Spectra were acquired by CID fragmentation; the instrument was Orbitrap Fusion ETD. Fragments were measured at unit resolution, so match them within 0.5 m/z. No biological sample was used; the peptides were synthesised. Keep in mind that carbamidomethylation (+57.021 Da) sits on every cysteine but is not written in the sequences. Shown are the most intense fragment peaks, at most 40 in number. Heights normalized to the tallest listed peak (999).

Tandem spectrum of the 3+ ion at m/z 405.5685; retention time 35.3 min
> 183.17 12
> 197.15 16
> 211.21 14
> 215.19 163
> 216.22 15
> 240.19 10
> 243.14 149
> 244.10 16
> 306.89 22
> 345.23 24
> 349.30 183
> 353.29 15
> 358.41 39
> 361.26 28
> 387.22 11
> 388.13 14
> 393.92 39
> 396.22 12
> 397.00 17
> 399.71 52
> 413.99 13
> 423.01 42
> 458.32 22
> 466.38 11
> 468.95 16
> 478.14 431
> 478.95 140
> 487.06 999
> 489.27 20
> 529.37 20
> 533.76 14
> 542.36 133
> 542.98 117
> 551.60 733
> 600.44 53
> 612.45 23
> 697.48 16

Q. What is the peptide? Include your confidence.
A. LEQELLKWR (almost certain)

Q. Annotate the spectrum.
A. y7^2+ 487.06, y8^2+ 551.60, a2 215.19, b2 243.14, y8-H2O^2+ 542.36, prec-H2O^3+ 399.71, y6^2+ 423.01, y5^2+ 358.41, y2 361.26, y3 489.27